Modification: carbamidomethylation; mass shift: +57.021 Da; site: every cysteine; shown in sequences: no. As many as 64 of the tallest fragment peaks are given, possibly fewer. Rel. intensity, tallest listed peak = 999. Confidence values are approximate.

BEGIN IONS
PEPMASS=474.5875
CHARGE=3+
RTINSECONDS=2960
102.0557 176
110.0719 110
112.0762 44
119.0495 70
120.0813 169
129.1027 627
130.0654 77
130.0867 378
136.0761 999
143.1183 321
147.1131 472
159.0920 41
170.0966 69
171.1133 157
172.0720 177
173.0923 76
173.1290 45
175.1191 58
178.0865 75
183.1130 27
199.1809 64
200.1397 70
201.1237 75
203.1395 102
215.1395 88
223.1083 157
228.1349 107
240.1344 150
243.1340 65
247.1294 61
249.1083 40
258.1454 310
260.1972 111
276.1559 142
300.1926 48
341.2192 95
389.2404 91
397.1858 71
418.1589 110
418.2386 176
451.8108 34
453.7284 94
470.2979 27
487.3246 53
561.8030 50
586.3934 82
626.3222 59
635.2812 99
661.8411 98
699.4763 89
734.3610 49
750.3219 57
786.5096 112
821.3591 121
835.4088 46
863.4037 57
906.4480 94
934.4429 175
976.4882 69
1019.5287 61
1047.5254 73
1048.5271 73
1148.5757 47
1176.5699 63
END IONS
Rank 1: VAEYRDWILEK, probability 99%
Mods: none
Chemical formula: C66H100N16O19
Monoisotopic mass: 1420.7351 Da
Share of listed intensity explained: 48%
Backbone bonds with an ion: 6 of 10
Taxon: Equus caballus
Explained peaks: 136.0761 -> imm Y; 129.1027 -> y1-H2O+; 147.1131 -> y1+; 130.0867 -> y1-NH3+; 143.1183 -> a2+; 258.1454 -> y2-H2O+; 102.0557 -> imm E; 171.1133 -> b2+; 276.1559 -> y2+; 661.8411 -> y10++; 389.2404 -> y3+; 626.3222 -> y9++; 561.8030 -> y8++; 159.0920 -> imm W

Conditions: The sample material stems from Equus caballus. Experimental condition: material: synovial fluid; extract: ProteoMiner depleted. The digesting enzyme was trypsin. Instrument | Q Exactive.